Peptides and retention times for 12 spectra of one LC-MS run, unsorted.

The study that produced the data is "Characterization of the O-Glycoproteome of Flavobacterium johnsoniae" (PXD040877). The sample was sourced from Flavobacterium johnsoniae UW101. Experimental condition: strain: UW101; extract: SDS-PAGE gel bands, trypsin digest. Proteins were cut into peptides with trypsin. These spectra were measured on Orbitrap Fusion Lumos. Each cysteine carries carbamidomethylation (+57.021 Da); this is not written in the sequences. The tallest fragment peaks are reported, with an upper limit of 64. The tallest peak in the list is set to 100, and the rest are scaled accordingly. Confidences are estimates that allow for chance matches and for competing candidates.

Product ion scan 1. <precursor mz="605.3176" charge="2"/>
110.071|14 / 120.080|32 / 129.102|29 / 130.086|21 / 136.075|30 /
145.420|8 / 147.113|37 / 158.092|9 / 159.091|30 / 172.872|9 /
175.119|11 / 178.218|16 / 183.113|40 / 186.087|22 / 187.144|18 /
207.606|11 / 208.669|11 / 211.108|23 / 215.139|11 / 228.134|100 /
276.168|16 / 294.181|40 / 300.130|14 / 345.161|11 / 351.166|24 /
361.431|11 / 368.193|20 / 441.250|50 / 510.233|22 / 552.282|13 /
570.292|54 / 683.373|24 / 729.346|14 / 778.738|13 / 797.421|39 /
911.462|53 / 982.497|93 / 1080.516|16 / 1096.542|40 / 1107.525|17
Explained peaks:
| m/z | ion |
|---|---|
| 120.080 | imm. F |
| 129.102 | y1-H2O |
| 130.086 | y1-NH3 |
| 147.113 | y1 |
| 158.092 | internal NA-CO |
| 186.087 | internal NA |
| 211.108 | b2-NH3 |
| 228.134 | b2 |
| 294.181 | y2 |
| 300.130 | internal NAN |
| 441.250 | y3 |
| 510.233 | b5-NH3 |
| 552.282 | y4-H2O |
| 570.292 | y4 |
| 683.373 | y5 |
| 797.421 | y6 |
| 911.462 | y7 |
| 982.497 | y8 |
| 1096.542 | y9 |
Sequence: LNANNIEFFK
Chance of being right: 0.99
Next best: none in contention
Elution time: 35.4 minutes

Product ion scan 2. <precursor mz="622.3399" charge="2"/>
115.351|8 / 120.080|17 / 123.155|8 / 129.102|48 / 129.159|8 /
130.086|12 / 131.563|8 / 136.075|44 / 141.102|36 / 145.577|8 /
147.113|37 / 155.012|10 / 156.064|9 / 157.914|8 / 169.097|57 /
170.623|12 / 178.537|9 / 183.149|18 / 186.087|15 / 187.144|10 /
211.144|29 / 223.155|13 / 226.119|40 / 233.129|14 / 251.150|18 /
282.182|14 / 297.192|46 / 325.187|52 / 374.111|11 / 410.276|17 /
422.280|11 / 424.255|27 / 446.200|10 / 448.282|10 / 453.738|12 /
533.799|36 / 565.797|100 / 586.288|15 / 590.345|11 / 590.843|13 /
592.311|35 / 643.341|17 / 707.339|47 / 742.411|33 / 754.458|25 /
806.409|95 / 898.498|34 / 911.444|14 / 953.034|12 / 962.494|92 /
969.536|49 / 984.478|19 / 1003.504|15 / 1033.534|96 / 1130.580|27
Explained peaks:
| m/z | ion |
|---|---|
| 129.102 | y1-H2O |
| 130.086 | y1-NH3 |
| 141.102 | internal PA-CO |
| 147.113 | y1 |
| 169.097 | internal PA |
| 183.149 | a2 |
| 211.144 | b2 |
| 226.119 | internal PAG |
| 282.182 | b3 |
| 325.187 | internal PAGV |
| 424.255 | internal PAGVV |
| 533.799 | y11-CH4SO++ |
| 565.797 | y11++ |
| 592.311 | y5 |
| 643.341 | y6-CH4SO |
| 707.339 | y6 |
| 742.411 | y7-CH4SO |
| 806.409 | y7 |
| 898.498 | y9-CH4SO |
| 962.494 | y9 |
| 969.536 | y10-CH4SO |
| 984.478 | b10 |
| 1033.534 | y10 |
| 1130.580 | y11 |
Sequence: IPAGVVDGM[+15.9949]QLK
Chance of being right: 0.99
Next best: none in contention
Elution time: 28.0 minutes

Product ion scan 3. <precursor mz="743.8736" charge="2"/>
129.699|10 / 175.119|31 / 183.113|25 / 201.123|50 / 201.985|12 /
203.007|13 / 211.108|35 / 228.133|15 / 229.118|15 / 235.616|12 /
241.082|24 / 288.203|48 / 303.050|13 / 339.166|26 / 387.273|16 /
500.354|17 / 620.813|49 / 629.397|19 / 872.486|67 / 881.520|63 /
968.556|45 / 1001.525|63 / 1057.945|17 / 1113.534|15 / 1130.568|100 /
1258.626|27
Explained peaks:
| m/z | ion |
|---|---|
| 175.119 | y1 |
| 201.123 | a2 |
| 211.108 | b2-H2O |
| 228.133 | internal VQ |
| 229.118 | b2 |
| 288.203 | y2 |
| 339.166 | b3-H2O |
| 387.273 | y3 |
| 500.354 | y4 |
| 620.813 | y10-H2O++ |
| 629.397 | y5 |
| 872.486 | y7 |
| 1001.525 | y8 |
| 1113.534 | y9-NH3 |
| 1130.568 | y9 |
| 1258.626 | y10 |
Sequence: EVQEEENELVLR
Chance of being right: 0.99
Next best: none in contention
Elution time: 30.9 minutes

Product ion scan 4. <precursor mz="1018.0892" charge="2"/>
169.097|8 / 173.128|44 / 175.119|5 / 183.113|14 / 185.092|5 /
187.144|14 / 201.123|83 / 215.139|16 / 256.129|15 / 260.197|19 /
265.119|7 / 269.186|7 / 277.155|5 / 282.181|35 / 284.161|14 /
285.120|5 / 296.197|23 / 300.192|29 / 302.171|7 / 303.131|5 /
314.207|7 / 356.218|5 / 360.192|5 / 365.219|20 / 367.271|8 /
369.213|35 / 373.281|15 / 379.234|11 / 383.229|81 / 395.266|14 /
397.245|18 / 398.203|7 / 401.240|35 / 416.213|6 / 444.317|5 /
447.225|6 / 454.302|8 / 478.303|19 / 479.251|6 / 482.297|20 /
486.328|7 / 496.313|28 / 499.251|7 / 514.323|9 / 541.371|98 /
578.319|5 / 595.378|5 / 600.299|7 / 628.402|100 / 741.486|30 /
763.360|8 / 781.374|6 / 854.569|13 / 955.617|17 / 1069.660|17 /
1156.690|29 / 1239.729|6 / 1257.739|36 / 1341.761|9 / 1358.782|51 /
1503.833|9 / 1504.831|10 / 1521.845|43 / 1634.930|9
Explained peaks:
| m/z | ion |
|---|---|
| 169.097 | internal PA |
| 173.128 | a2 |
| 183.113 | b2-H2O |
| 185.092 | internal SP |
| 187.144 | internal TL-CO |
| 201.123 | b2 |
| 215.139 | internal TL |
| 256.129 | internal SPA |
| 260.197 | y2 |
| 265.119 | internal YT |
| 277.155 | internal LY |
| 282.181 | b3-H2O |
| 285.120 | internal TSN-H2O |
| 296.197 | internal IVT-H2O |
| 300.192 | b3 |
| 303.131 | internal TSN |
| 314.207 | internal IVT |
| 369.213 | internal ISPA |
| 373.281 | y3 |
| 383.229 | b4-H2O |
| 395.266 | internal PALI |
| 401.240 | b4 |
| 416.213 | internal SNTL |
| 444.317 | y4 |
| 479.251 | internal TLYT |
| 486.328 | a5 |
| 496.313 | b5-H2O |
| 514.323 | b5 |
| 541.371 | y5 |
| 628.402 | y6 |
| 741.486 | y7 |
| 854.569 | y8 |
| 955.617 | y9 |
| 1069.660 | y10 |
| 1156.690 | y11 |
| 1239.729 | y12-H2O |
| 1257.739 | y12 |
| 1341.761 | y13-NH3 |
| 1358.782 | y13 |
| 1503.833 | y14-H2O |
| 1504.831 | y14-NH3 |
| 1521.845 | y14 |
| 1634.930 | y15 |
Sequence: SIVTLYTTSNTLISPALIK
Chance of being right: 0.99
Next best: none in contention
Elution time: 45.3 minutes

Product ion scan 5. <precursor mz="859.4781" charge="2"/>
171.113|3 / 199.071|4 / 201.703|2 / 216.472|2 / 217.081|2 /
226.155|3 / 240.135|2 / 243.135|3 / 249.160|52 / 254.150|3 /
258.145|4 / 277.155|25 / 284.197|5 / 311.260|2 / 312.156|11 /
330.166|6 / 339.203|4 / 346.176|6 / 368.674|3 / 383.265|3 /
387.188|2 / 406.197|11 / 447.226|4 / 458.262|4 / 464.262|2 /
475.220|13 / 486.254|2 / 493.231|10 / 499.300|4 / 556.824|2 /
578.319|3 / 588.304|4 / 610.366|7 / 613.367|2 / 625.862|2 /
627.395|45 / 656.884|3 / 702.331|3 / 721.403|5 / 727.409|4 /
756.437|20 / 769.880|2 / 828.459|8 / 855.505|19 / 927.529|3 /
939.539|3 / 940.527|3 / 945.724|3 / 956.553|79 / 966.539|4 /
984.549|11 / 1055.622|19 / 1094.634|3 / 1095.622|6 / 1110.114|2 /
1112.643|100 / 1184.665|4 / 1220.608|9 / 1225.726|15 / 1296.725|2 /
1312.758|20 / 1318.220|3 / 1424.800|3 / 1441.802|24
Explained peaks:
| m/z | ion |
|---|---|
| 171.113 | internal LG |
| 199.071 | internal ES-H2O |
| 217.081 | internal ES |
| 240.135 | internal SLG-H2O |
| 243.135 | internal IE |
| 249.160 | a2 |
| 258.145 | internal SLG |
| 277.155 | b2 |
| 312.156 | internal IES-H2O |
| 330.166 | internal IES |
| 387.188 | internal ESLG |
| 406.197 | b3 |
| 475.220 | b4-H2O |
| 493.231 | b4 |
| 556.824 | y10++ |
| 588.304 | b5-H2O |
| 610.366 | y5-NH3 |
| 613.367 | y11++ |
| 627.395 | y5 |
| 656.884 | y12++ |
| 721.403 | y13++ |
| 756.437 | y6 |
| 855.505 | y7 |
| 956.553 | y8 |
| 1055.622 | y9 |
| 1094.634 | y10-H2O |
| 1095.622 | y10-NH3 |
| 1112.643 | y10 |
| 1225.726 | y11 |
| 1312.758 | y12 |
| 1441.802 | y13 |
Sequence: YIESLGVTVEPNLRK
Chance of being right: 0.99
Next best: none in contention
Elution time: 32.3 minutes

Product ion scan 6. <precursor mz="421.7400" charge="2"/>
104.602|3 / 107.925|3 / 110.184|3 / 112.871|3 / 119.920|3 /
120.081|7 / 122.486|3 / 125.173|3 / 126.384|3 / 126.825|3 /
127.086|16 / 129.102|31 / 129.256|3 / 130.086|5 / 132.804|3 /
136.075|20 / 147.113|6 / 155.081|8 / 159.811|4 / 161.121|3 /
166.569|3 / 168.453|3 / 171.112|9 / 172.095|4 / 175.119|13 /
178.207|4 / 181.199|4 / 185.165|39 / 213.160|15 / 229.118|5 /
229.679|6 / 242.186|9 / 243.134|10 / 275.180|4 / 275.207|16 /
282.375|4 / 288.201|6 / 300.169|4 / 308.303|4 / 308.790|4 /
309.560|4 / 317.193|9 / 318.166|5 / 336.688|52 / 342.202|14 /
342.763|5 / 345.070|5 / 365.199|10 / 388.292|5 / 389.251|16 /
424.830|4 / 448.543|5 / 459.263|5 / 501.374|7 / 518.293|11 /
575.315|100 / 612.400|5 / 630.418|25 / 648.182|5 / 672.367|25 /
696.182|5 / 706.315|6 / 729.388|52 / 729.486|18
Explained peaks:
| m/z | ion |
|---|---|
| 127.086 | internal GP-CO |
| 155.081 | internal GP |
| 171.112 | b2 |
| 175.119 | y1 |
| 288.201 | y2 |
| 336.688 | y6++ |
| 365.199 | y7++ |
| 389.251 | y3 |
| 518.293 | y4 |
| 575.315 | y5 |
| 672.367 | y6 |
| 729.388 | y7 |
Sequence: LGPGETLR
Chance of being right: 0.99
Next best: none in contention
Elution time: 23.5 minutes

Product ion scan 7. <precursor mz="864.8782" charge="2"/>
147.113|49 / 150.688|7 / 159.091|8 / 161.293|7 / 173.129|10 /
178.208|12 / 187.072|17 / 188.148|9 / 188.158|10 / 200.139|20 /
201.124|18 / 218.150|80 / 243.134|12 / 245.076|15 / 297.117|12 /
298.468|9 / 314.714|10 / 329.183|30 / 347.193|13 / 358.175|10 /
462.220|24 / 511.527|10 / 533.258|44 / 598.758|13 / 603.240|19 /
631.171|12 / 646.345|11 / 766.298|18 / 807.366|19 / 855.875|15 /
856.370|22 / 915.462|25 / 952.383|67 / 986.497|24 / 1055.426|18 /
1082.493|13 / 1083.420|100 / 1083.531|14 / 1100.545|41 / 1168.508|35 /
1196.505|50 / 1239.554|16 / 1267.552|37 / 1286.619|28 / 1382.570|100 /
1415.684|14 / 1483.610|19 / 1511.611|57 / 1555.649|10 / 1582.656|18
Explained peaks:
| m/z | ion |
|---|---|
| 147.113 | y1 |
| 159.091 | imm. W |
| 187.072 | internal AD |
| 200.139 | y2-H2O |
| 201.124 | y2-NH3 |
| 218.150 | y2 |
| 245.076 | internal DE |
| 329.183 | y3-H2O |
| 347.193 | y3 |
| 462.220 | y4 |
| 533.258 | y5 |
| 598.758 | b9++ |
| 603.240 | b5 |
| 646.345 | y6 |
| 766.298 | b6 |
| 807.366 | y13++ |
| 855.875 | precursor-H2O++ |
| 856.370 | precursor-NH3++ |
| 952.383 | b7 |
| 1055.426 | a8 |
| 1083.420 | b8 |
| 1168.508 | a9 |
| 1196.505 | b9 |
| 1239.554 | a10 |
| 1267.552 | b10 |
| 1382.570 | b11 |
| 1483.610 | a12 |
| 1511.611 | b12 |
| 1582.656 | b13 |
Sequence: DSERDYWMIADEAK
Chance of being right: 0.99
Next best: none in contention
Probable second peptide in the scan: TVLEWNAANNSSLGPR (2+), giving y9 915.462, y10 986.497, y11 1100.545, y12 1286.619
Elution time: 34.5 minutes

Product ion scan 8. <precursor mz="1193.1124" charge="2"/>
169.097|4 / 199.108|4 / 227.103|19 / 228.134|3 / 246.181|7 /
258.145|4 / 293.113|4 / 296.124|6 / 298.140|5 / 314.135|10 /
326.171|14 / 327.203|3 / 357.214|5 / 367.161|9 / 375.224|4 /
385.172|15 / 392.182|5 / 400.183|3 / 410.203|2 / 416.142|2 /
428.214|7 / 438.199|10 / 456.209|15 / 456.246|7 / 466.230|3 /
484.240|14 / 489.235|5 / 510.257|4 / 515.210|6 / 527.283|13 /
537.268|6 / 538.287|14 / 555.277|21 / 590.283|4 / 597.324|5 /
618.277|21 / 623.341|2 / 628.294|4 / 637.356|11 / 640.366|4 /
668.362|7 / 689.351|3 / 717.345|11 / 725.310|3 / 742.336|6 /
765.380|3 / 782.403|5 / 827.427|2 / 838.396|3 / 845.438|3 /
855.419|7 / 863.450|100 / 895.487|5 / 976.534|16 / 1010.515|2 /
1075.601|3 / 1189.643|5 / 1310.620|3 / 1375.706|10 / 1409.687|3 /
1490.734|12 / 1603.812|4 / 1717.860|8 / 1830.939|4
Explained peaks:
| m/z | ion |
|---|---|
| 169.097 | b2 |
| 199.108 | internal PE-CO |
| 227.103 | internal PE |
| 228.134 | internal IN |
| 246.181 | y2 |
| 258.145 | internal SAV |
| 293.113 | internal YE |
| 296.124 | internal PES-H2O |
| 298.140 | b3 |
| 314.135 | internal PES |
| 326.171 | internal PEV |
| 327.203 | internal VIN |
| 357.214 | y3-H2O |
| 367.161 | b4-H2O |
| 375.224 | y3 |
| 385.172 | b4 |
| 392.182 | internal EVY |
| 400.183 | internal NIDG |
| 416.142 | internal DGEN |
| 428.214 | a5 |
| 438.199 | b5-H2O |
| 456.209 | b5 |
| 456.246 | internal INID |
| 484.240 | internal PESAV |
| 489.235 | internal PEVY |
| 527.283 | a6 |
| 537.268 | b6-H2O |
| 538.287 | y4 |
| 555.277 | b6 |
| 597.324 | internal PESAVI |
| 618.277 | internal PEVYE |
| 637.356 | y5 |
| 640.366 | a7 |
| 668.362 | b7 |
| 717.345 | internal PEVYEV |
| 765.380 | b8-NH3 |
| 782.403 | b8 |
| 845.438 | y7-H2O |
| 863.450 | y7 |
| 895.487 | b9 |
| 976.534 | y8 |
| 1010.515 | b10 |
| 1075.601 | y9 |
| 1189.643 | y10 |
| 1310.620 | b13 |
| 1375.706 | y12 |
| 1409.687 | b14 |
| 1490.734 | y13 |
| 1603.812 | y14 |
| 1717.860 | y15 |
| 1830.939 | y16 |
Sequence: APESAVINIDGENVIPEVYEVK
Chance of being right: 0.99
Next best: none in contention
Elution time: 43.2 minutes

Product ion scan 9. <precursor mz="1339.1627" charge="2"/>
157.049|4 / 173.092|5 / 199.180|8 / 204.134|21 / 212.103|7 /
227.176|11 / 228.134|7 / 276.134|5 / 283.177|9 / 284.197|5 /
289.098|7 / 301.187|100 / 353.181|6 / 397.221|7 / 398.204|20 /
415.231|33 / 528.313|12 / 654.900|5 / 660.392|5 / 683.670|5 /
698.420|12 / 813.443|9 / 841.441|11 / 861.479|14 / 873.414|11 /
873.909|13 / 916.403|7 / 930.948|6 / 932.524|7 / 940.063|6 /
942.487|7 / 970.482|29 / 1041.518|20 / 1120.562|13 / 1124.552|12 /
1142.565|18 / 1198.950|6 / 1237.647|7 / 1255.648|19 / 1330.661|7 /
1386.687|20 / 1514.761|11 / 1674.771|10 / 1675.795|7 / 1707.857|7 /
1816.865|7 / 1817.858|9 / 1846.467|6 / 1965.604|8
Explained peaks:
| m/z | ion |
|---|---|
| 173.092 | internal AT |
| 199.180 | a2 |
| 204.134 | y2 |
| 212.103 | internal NP |
| 227.176 | b2 |
| 228.134 | internal IN |
| 283.177 | y3-H2O |
| 284.197 | internal GII |
| 289.098 | internal CQ |
| 301.187 | y3 |
| 397.221 | y4-H2O |
| 398.204 | y4-NH3 |
| 415.231 | y4 |
| 528.313 | y5 |
| 698.420 | y7 |
| 813.443 | a7 |
| 841.441 | b7 |
| 861.479 | y8 |
| 873.414 | b15++ |
| 873.909 | b15++ isotope |
| 932.524 | y9 |
| 942.487 | a8 |
| 970.482 | b8 |
| 1041.518 | b9 |
| 1124.552 | b10-H2O |
| 1142.565 | b10 |
| 1237.647 | b11-H2O |
| 1255.648 | b11 |
| 1330.661 | precursor-NH3++ |
| 1386.687 | b12 |
| 1674.771 | b14 |
| 1707.857 | y16 |
| 1816.865 | b16 |
| 1817.858 | b16 isotope |
Sequence: LILCGFHEATLMCQAAYGIINPGK
Chance of being right: 0.99
Next best: none in contention
Elution time: 44.1 minutes

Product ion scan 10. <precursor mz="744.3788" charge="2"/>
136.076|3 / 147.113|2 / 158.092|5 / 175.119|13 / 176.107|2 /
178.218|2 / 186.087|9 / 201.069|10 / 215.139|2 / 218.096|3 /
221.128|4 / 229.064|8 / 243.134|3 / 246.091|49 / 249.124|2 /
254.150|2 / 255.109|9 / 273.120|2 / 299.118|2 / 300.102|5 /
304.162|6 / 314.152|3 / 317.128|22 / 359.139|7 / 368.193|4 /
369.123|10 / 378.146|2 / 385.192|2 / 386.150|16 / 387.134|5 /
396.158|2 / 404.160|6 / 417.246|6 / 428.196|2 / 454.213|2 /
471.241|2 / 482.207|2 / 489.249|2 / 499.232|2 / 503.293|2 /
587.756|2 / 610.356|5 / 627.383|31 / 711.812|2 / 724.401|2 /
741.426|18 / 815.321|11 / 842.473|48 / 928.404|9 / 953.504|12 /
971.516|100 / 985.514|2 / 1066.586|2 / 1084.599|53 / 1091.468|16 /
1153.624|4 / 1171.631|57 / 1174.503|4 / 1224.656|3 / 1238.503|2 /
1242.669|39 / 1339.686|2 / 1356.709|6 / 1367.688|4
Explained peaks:
| m/z | ion |
|---|---|
| 158.092 | y1-NH3 |
| 175.119 | y1 |
| 186.087 | internal NA |
| 215.139 | internal IE-CO |
| 218.096 | a2 |
| 229.064 | b2-NH3 |
| 243.134 | internal IE |
| 246.091 | b2 |
| 255.109 | internal NAS-H2O |
| 273.120 | internal NAS |
| 299.118 | b3-H2O |
| 300.102 | b3-NH3 |
| 304.162 | y2 |
| 317.128 | b3 |
| 386.150 | b4-H2O |
| 387.134 | b4-NH3 |
| 404.160 | b4 |
| 417.246 | y3 |
| 499.232 | b5-H2O |
| 610.356 | y5-NH3 |
| 627.383 | y5 |
| 724.401 | y6-NH3 |
| 741.426 | y6 |
| 842.473 | y7 |
| 953.504 | y8-H2O |
| 971.516 | y8 |
| 1066.586 | y9-H2O |
| 1084.599 | y9 |
| 1153.624 | y10-H2O |
| 1171.631 | y10 |
| 1224.656 | y11-H2O |
| 1242.669 | y11 |
| 1339.686 | y12-NH3 |
| 1356.709 | y12 |
Sequence: MNASIETNPLLER
Chance of being right: 0.99
Next best: none in contention
Elution time: 34.3 minutes

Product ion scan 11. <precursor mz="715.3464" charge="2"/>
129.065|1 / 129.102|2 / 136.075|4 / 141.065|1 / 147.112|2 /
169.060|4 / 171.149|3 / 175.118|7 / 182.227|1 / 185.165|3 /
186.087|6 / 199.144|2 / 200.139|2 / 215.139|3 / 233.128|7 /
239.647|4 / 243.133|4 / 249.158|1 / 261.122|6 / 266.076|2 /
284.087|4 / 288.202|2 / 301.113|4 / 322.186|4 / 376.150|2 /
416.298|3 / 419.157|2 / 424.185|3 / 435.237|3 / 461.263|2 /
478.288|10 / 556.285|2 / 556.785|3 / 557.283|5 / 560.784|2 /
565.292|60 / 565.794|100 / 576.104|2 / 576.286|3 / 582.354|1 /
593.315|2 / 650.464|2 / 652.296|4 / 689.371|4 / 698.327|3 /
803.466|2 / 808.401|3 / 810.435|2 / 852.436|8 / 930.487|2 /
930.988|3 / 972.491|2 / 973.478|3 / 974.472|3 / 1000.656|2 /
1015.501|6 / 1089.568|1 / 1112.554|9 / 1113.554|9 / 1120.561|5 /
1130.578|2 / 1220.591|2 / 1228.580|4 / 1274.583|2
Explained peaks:
| m/z | ion |
|---|---|
| 136.075 | imm. Y |
| 169.060 | b2-NH3 |
| 175.118 | y1 |
| 186.087 | b2 |
| 284.087 | b3-NH3 |
| 301.113 | b3 |
| 322.186 | y2 |
| 376.150 | internal DPY |
| 424.185 | internal PYY |
| 435.237 | y6++ |
| 461.263 | y3-NH3 |
| 478.288 | y3 |
| 556.285 | y8-H2O++ |
| 556.785 | y8-NH3++ |
| 565.292 | y8++ |
| 576.286 | y4-NH3 |
| 593.315 | y4 |
| 652.296 | internal PYYID |
| 689.371 | y5-NH3 |
| 808.401 | internal PYYIDR |
| 852.436 | y6-NH3 |
| 1015.501 | y7-NH3 |
| 1112.554 | y8-NH3 |
| 1113.554 | y8-NH3 isotope |
Sequence: GQDPYYIDRFR
Chance of being right: 0.99
Next best: none in contention
Elution time: 29.6 minutes

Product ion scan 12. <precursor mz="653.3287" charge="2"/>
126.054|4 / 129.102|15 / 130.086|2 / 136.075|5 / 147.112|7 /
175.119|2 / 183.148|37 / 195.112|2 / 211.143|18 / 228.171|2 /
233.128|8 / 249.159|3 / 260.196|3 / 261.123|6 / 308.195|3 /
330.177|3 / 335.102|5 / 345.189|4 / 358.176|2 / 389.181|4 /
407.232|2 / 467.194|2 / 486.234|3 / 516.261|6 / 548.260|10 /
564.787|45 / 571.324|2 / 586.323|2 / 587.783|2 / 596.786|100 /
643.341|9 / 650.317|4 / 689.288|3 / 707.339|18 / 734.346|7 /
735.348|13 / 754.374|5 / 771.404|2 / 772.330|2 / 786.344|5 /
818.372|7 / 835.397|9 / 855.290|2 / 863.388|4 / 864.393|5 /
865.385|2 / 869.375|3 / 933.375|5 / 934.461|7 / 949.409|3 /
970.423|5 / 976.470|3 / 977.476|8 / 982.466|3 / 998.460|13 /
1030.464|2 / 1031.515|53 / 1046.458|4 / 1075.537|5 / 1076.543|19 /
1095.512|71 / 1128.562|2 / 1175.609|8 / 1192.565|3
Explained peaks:
| m/z | ion |
|---|---|
| 129.102 | y1-H2O |
| 130.086 | y1-NH3 |
| 136.075 | imm. Y |
| 147.112 | y1 |
| 183.148 | a2 |
| 195.112 | internal PP |
| 211.143 | b2 |
| 233.128 | internal PY-CO |
| 260.196 | y2 |
| 261.123 | internal PY |
| 308.195 | b3 |
| 358.176 | internal PPY |
| 389.181 | internal PYQ |
| 407.232 | y3 |
| 486.234 | internal PPYQ |
| 516.261 | y10-CH4SO++ |
| 548.260 | y10++ |
| 564.787 | y11-CH4SO++ |
| 586.323 | y6-CH4SO |
| 587.783 | y11-H2O++ |
| 596.786 | y11++ |
| 643.341 | y7-CH4SO |
| 650.317 | y6 |
| 707.339 | y7 |
| 771.404 | y8-CH4SO |
| 818.372 | y8-NH3 |
| 835.397 | y8 |
| 934.461 | y9-CH4SO |
| 982.466 | b10-CH4SO |
| 998.460 | y9 |
| 1031.515 | y10-CH4SO |
| 1046.458 | b10 |
| 1095.512 | y10 |
| 1128.562 | y11-CH4SO |
| 1192.565 | y11 |
Sequence: LPPYQGGGEM[+15.9949]IK
Chance of being right: 0.99
Next best: none in contention
Elution time: 25.1 minutes